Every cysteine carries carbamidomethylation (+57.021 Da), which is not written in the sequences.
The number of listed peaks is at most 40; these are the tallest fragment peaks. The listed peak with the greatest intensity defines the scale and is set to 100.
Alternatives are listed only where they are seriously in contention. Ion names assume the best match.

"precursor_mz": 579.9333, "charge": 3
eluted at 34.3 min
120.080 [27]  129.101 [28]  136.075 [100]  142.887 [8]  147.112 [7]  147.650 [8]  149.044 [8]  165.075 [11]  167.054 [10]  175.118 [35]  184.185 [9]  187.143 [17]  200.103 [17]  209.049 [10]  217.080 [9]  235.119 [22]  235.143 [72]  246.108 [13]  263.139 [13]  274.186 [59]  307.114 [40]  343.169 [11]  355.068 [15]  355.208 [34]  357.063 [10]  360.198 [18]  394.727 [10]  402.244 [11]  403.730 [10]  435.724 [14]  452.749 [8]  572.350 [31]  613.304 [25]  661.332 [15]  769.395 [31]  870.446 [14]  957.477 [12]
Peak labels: 175.118 y1; 402.244 y3; 572.350 y5; 355.208 y6^2; 403.730 y7^2; 307.114 b6^2; 217.080 a2; 120.080 imm F
Proposed peptide: DEHGSSGFDPHGIVQR
Assignment confidence: 0.90
Share of listed intensity explained: 25%; Cleavages seen: 6 of 15; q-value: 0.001; Protein match: Delta-aminolevulinic acid dehydratase (hemB, A0A0K2GB49); Location: 86-101; Organism: Nitrospira moscoviensis; Order taken from the database: D1-S6, G7-D9, G12-I13, V14-Q15

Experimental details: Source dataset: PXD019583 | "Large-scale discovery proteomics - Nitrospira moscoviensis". In terms of species, the sample is from Nitrospira moscoviensis. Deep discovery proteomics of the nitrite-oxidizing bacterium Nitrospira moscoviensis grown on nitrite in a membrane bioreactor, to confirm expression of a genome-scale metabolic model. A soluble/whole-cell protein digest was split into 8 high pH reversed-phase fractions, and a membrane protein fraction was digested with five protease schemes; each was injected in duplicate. Sample details: run type: fraction series; strain: M-1; genome: NZ_CP011801.1; material: cells; medium: NOB mineral salts medium with nitrite; setting: membrane bioreactor, steady state; extract: soluble protein fraction, high pH reversed-phase fractionated; fraction: high pH fraction 8. Digestion was done with trypsin. Run on Q Exactive.